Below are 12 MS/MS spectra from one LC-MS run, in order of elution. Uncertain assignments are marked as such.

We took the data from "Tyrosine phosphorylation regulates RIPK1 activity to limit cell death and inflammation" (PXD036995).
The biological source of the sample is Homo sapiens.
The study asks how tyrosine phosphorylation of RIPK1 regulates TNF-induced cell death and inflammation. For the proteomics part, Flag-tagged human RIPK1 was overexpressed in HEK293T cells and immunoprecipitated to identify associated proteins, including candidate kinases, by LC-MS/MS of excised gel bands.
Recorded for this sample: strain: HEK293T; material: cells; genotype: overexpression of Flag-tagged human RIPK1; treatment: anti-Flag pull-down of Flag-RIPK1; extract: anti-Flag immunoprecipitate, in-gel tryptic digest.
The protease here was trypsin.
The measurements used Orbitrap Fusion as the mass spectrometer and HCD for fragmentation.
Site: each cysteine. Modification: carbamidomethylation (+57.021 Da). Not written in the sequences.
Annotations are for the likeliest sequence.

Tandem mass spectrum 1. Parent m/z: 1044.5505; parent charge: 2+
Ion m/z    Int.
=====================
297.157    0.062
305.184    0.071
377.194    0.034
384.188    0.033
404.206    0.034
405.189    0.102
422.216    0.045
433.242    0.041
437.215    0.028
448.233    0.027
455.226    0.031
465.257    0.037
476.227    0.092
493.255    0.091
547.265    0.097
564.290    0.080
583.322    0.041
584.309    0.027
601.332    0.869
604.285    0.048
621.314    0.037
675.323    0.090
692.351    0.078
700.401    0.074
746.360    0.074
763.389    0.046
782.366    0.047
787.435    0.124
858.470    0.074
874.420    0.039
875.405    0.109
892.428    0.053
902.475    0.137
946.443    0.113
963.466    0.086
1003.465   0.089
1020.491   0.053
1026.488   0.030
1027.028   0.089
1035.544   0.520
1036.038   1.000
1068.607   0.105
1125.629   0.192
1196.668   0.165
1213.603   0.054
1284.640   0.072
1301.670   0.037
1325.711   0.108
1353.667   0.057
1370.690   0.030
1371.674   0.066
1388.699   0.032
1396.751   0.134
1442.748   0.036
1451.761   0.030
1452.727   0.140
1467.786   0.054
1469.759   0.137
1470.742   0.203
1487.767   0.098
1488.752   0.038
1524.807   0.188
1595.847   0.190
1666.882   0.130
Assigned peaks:
297.16 internal PAQ
305.18 y3
384.19 internal PAQS
404.21 b4-H2O
405.19 b4-NH3
422.22 b4
433.24 y4
455.23 internal PAQSA
465.26 a5
476.23 b5-NH3
493.26 b5
547.27 b6-NH3
564.29 b6
583.32 y6-H2O
584.31 y6-NH3
601.33 y6
604.29 b7-NH3
621.31 b7
675.32 b8-NH3
692.35 b8
700.40 y7
746.36 b9-NH3
763.39 b9
787.44 y8
858.47 y9
874.42 b10-H2O
875.41 b10-NH3
892.43 b10
902.48 y20^2
946.44 b11-NH3
963.47 b11
1003.47 b12-NH3
1020.49 b12
1035.54 precursor-H2O^2
1036.04 precursor-NH3^2
1068.61 y11
1125.63 y12
1196.67 y13
1213.60 b14-NH3
1284.64 b15-NH3
1301.67 b15
1325.71 y14
1370.69 b16-H2O
1371.67 b16-NH3
1388.70 b16
1396.75 y15
1467.79 y16
1469.76 b17-H2O
1470.74 b17-NH3
1487.77 b17
1524.81 y17
1595.85 y18
1666.88 y19
Ranking:
- QGVHAAGAAEAGPLASVPAQSAK (99%)

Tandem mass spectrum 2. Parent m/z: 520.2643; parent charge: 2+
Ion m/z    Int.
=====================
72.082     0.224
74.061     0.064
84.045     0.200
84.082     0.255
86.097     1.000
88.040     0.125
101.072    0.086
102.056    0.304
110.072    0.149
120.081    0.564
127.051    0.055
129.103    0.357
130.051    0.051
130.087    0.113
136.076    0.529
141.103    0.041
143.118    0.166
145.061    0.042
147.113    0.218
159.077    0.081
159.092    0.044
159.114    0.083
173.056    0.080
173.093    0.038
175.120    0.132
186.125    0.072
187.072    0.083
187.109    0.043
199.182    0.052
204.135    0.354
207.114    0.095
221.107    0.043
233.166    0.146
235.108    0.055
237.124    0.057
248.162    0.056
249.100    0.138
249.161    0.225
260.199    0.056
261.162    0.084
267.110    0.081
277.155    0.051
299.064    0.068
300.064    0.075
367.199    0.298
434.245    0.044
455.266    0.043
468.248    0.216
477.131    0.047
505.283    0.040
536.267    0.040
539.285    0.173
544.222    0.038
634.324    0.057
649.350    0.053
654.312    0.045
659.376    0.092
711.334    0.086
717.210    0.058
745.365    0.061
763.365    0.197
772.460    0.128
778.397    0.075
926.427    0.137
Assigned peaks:
74.06 imm(T)
84.05 imm(E-H2O)
84.08 imm(K-NH3)
86.10 imm(L/I)
102.06 imm(E)
129.10 y1-H2O
130.09 y1-NH3
136.08 imm(Y)
147.11 y1
159.09 imm(W)
248.16 y2
249.16 a2
277.16 b2
434.25 y3
505.28 y4
634.32 y5
745.37 y6-H2O
763.37 y6
926.43 y7
Ranking:
- IYEEAWTK (99%)

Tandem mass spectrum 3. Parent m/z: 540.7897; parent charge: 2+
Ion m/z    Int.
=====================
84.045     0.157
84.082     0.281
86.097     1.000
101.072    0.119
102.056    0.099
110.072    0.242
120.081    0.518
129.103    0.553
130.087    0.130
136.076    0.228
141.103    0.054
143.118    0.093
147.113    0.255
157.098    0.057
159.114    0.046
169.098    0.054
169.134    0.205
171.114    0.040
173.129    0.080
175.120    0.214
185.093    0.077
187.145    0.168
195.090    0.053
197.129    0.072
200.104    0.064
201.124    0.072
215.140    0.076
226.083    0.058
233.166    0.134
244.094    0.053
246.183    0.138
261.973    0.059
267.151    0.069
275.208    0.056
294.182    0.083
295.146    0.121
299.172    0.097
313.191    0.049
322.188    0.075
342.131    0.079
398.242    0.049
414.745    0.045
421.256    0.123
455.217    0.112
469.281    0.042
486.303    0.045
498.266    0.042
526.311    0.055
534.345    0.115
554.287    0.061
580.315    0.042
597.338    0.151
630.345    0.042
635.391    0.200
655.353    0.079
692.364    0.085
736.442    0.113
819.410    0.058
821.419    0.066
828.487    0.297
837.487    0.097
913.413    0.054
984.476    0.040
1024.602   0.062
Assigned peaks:
84.05 imm(E-H2O)
86.10 imm(L/I)
102.06 a1
120.08 imm(F)
175.12 y1
226.08 b2-H2O
244.09 b2
322.19 y2
421.26 y3
534.35 y4
635.39 y5
736.44 y6
837.49 y7
Ranking:
- ENTTTIVFR (99%)

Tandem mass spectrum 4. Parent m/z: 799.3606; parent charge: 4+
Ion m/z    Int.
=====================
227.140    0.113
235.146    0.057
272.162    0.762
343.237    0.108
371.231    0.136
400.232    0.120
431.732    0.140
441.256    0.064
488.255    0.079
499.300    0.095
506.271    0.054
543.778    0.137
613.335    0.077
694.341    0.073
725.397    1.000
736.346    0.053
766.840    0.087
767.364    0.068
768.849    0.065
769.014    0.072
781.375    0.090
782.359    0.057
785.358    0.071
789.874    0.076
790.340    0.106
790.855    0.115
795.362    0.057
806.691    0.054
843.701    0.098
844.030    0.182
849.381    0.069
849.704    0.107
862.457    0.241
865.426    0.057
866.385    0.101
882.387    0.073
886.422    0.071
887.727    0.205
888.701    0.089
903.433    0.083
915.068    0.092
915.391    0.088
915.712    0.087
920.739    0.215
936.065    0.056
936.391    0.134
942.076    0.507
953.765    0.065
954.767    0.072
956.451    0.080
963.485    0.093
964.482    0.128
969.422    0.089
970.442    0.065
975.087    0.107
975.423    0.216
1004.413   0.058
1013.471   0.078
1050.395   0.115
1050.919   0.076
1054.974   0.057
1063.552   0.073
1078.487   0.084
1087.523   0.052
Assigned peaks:
272.16 b3
343.24 a4
371.23 b4
400.23 y3
431.73 y7^2
499.30 y4
543.78 y9^2
694.34 y11^2
725.40 y6
806.69 y19^3
849.38 y20^3
862.46 y7
887.73 y21^3
942.08 y22^3
956.45 y15^2
975.09 y23^3
975.42 y23^3 13C
1013.47 y16^2
1078.49 y17-NH3^2
Ranking:
- TGLVYDQNMM[Oxidation]NHCNLWDSHHPEVPQR (50%)
- TGLVYDQNM[Oxidation]MNHCNLWDSHHPEVPQR (45%)
The site of the modification is ambiguous.

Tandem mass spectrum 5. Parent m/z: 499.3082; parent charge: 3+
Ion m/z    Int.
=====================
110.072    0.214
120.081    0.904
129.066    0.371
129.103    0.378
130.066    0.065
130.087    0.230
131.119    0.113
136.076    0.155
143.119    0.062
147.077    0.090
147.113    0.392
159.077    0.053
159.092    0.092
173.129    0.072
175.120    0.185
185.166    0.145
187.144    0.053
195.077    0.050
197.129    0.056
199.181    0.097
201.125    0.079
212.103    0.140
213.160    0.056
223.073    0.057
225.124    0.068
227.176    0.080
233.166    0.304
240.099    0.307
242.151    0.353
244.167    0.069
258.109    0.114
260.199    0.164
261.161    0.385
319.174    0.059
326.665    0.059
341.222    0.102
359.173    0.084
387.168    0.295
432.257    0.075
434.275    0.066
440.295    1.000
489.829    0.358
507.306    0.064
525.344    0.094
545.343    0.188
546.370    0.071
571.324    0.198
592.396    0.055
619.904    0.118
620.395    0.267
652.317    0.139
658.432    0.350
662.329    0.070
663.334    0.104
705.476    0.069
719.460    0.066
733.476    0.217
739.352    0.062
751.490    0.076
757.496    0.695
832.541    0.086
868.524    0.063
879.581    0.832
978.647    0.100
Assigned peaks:
120.08 imm(F)
129.10 y1-H2O
130.09 y1-NH3
147.11 y1
185.17 internal LV-CO
187.14 y3^2
197.13 internal VP
199.18 internal IL-CO
213.16 internal LV
227.18 internal IL
233.17 internal FL-CO
240.10 b2-H2O
258.11 b2
260.20 y2
261.16 internal FL
387.17 b3-H2O
440.30 y8^2
489.83 y9^2
507.31 internal PGRPV
546.37 y10^2
619.90 y11^2
879.58 y8
978.65 y9
Ranking:
- EQFLVPGRPVILK (99%)

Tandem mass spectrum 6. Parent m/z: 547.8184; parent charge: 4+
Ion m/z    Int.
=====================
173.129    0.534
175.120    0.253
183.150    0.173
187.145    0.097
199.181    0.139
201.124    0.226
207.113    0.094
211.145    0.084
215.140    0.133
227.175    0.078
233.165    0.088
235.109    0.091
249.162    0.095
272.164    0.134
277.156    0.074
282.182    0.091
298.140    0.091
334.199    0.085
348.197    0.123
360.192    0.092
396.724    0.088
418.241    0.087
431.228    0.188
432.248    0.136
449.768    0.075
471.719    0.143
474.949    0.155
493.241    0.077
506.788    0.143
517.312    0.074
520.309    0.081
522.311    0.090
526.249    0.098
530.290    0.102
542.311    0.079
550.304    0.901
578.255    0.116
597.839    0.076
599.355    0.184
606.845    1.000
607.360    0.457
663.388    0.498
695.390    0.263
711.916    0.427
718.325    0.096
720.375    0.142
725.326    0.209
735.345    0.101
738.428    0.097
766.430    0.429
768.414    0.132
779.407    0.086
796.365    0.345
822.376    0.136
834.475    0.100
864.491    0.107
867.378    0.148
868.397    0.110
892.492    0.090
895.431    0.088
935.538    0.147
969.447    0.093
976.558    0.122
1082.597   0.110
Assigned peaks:
175.12 y1
183.15 internal PL-CO
199.18 internal LL-CO
211.15 internal PL
227.18 internal LL
249.16 internal YL-CO
277.16 internal YL
282.18 b3
348.20 b6^2
432.25 b8^2
449.77 y8^2
474.95 y13^3
506.79 y9^2
550.30 y10^2
597.84 y11-H2O^2
606.85 y11^2
663.39 y12^2
695.39 b6
711.92 y13^2
738.43 y14-H2O^2
766.43 b7
768.41 y7-NH3
976.56 b9
Ranking:
- APLHYLAPLLSNLSQRPAAR (90%)
Another precursor seems to contribute: SLNNQFASFIDKVR, charge 3, m/z 546.96; its peaks: b2 201.12, y4 517.31, y7 864.49, y8 935.54, y9 1082.60

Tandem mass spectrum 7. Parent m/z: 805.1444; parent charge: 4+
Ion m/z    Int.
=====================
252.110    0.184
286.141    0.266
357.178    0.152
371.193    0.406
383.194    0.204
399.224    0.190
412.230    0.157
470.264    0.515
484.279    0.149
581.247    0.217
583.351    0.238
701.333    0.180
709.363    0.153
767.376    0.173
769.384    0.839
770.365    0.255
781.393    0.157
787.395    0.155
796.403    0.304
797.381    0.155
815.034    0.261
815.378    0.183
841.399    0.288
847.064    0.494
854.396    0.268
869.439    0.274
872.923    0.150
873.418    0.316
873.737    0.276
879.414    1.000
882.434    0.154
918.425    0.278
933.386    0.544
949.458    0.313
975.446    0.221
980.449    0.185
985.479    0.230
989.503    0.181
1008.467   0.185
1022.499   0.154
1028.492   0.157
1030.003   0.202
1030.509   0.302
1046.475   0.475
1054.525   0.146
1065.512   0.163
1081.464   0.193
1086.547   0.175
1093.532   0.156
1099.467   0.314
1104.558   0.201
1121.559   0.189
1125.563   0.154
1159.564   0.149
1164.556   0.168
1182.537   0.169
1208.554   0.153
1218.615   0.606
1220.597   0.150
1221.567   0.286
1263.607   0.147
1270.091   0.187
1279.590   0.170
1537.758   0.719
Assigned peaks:
709.36 y5
872.92 y14^2
933.39 b8
1030.00 y17^2
1030.51 y17^2 13C
1046.48 b9
1086.55 y18^2
1121.56 y9
1159.56 b10
1218.62 y10
Ranking:
- ANDHQGFYLLNSIIEHM[Oxidation]PPESVDQYRK (90%)

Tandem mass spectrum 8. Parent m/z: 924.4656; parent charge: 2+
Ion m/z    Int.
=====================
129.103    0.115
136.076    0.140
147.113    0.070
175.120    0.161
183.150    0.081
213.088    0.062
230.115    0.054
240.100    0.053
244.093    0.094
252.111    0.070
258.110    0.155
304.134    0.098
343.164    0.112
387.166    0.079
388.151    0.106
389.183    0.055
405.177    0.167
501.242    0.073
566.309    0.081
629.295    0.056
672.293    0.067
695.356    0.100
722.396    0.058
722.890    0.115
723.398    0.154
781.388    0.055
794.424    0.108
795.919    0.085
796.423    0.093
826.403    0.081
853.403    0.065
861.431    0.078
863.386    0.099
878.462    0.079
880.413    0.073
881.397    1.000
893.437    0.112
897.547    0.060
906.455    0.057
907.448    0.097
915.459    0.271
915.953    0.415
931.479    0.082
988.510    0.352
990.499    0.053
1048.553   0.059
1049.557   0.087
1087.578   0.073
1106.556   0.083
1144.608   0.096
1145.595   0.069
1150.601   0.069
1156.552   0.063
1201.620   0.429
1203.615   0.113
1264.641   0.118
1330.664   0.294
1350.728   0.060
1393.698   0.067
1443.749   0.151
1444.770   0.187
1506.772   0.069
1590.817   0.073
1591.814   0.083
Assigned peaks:
175.12 y1
230.12 a2
240.10 b2-H2O
244.09 internal EGG
258.11 b2
343.16 internal EGGV
387.17 b3-H2O
388.15 b3-NH3
405.18 b3
501.24 b4-NH3
566.31 y4
629.30 b5-H2O
695.36 y5
794.42 y6
795.92 y14^2
796.42 y14^2 13C
915.46 precursor-H2O^2
915.95 precursor-NH3^2
931.48 y7
988.51 y8
1087.58 y9
1144.61 y10
1201.62 y11
1330.66 y12
1443.75 y13
1590.82 y14
1591.81 y14 13C
Ranking:
- QEFLEGGVGHVEMLFR (99%)

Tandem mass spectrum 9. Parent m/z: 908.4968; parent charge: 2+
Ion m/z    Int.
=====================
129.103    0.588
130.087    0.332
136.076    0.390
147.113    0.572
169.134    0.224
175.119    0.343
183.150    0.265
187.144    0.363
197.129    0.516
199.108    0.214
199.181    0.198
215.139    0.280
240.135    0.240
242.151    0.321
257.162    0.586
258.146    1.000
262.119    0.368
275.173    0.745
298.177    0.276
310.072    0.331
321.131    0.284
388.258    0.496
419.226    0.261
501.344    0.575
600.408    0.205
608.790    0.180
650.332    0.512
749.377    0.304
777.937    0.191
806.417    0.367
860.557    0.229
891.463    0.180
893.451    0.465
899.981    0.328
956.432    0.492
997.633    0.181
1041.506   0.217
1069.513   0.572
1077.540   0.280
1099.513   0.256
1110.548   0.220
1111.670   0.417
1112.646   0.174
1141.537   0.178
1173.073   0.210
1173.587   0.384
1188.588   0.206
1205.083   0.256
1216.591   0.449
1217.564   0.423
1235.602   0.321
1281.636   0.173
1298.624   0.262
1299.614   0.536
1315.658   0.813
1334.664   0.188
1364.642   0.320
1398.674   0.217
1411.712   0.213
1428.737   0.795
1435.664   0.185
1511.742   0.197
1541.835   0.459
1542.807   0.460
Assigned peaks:
129.10 y1-H2O
130.09 y1-NH3
147.11 y1
242.15 internal QL
257.16 y2-H2O
258.15 y2-NH3
262.12 b2
275.17 y2
388.26 y3
501.34 y4
600.41 y5
608.79 b10^2
777.94 y13^2
860.56 y7
899.98 precursor-NH3^2
956.43 b8
997.63 y8
1069.51 b9
1111.67 y9
1188.59 a10
1216.59 b10
1298.62 b11-NH3
1315.66 b11
1411.71 b12-NH3
1428.74 b12
1541.84 b13
Ranking:
- FNSDQLNHLFVLIQK (99%)

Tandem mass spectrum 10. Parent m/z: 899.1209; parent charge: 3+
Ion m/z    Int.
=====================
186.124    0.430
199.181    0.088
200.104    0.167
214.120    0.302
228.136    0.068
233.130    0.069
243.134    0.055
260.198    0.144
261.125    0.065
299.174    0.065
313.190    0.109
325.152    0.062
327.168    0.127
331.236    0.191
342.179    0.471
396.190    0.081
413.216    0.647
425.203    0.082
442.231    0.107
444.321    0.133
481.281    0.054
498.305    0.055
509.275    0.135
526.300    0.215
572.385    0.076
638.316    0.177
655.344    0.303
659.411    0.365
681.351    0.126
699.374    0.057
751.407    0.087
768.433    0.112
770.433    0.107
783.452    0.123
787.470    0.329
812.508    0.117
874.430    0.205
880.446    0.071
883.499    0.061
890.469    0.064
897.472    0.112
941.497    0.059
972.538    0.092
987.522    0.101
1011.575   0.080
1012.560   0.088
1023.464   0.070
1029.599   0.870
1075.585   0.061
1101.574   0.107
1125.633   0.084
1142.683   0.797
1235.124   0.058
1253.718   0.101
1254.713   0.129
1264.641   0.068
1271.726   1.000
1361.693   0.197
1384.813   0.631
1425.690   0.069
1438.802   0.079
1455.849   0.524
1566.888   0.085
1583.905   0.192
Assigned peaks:
681.35 y11^2
812.51 y7
874.43 b7-H2O
972.54 y8
1023.46 b8
1101.57 y9
1264.64 y10
1361.69 y11
Ranking:
- VCVFKEEMPITPYECPLLNSLR (90%)
Another precursor seems to contribute: NVQALEIELQSQLALK, charge 2, m/z 899.01; its peaks: b2 214.12, y2 260.20, y3 331.24, b3 342.18, b4 413.22, y4 444.32, b5 526.30, b6 655.34, y6 659.41, b7 768.43, y7 787.47, b8 897.47, y9 1029.60, y10 1142.68, y11 1271.73, y12 1384.81, y13 1455.85, y14 1583.91

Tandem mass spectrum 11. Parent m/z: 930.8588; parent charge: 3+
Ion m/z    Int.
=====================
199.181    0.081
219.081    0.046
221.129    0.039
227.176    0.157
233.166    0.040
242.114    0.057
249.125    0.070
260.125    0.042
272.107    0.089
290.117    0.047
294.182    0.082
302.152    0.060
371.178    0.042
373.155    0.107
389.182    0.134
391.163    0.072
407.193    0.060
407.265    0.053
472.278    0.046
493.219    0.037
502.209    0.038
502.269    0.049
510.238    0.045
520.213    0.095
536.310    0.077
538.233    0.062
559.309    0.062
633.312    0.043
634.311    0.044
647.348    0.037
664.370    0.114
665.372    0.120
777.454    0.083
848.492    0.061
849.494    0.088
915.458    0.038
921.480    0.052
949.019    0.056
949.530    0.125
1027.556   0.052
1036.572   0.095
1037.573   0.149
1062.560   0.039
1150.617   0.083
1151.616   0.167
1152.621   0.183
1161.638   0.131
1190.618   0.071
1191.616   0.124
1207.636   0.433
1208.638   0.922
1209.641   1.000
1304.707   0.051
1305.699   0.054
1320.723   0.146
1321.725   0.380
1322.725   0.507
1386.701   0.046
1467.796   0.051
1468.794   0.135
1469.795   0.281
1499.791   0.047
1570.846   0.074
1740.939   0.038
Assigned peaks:
199.18 a2
227.18 b2
472.28 y4
559.31 y5
777.45 b8-H2O
949.02 y18^2
1151.62 b23-NH3^2
1152.62 y23-H2O^2
1161.64 y23^2
1322.73 b26^2
1386.70 y12
1499.79 y13
1740.94 y16
Ranking:
- LLIEPTAGVGVAAVLSQHFQTVSPEVK (90%)

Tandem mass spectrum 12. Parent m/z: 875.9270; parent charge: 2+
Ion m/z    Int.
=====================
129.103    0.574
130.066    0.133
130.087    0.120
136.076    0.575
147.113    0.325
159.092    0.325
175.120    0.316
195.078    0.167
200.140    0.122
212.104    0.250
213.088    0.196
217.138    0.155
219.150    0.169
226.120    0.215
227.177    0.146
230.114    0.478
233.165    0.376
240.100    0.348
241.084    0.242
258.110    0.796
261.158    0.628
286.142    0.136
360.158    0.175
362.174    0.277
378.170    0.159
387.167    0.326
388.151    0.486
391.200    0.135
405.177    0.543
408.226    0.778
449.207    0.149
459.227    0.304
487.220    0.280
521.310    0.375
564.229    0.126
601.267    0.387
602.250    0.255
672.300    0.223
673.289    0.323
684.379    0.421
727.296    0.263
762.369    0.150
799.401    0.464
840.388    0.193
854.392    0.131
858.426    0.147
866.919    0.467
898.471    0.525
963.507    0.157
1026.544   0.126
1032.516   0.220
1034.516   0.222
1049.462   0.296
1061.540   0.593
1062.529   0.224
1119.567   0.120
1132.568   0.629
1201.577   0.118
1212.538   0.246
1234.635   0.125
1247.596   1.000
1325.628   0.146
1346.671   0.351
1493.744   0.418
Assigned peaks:
129.10 y1-H2O
130.09 y1-NH3
136.08 imm(Y)
147.11 y1
230.11 a2
240.10 b2-H2O
241.08 b2-NH3
258.11 b2
261.16 y2
286.14 internal VDA
362.17 internal FVD
378.17 internal YVD
387.17 b3-H2O
388.15 b3-NH3
391.20 y3-NH3
405.18 b3
408.23 y3
449.21 internal VDAY
487.22 b4-NH3
521.31 y4
601.27 b5-H2O
602.25 b5-NH3
672.30 b6-H2O
673.29 b6-NH3
684.38 y5
799.40 y6
866.92 precursor-H2O^2
898.47 y7
1049.46 b9-H2O
1061.54 y8
1132.57 y9
1212.54 b10-H2O
1247.60 y10
1325.63 b11-H2O
1346.67 y11
1493.74 y12
Ranking:
- QEFVDAYVDYIFNK (99%)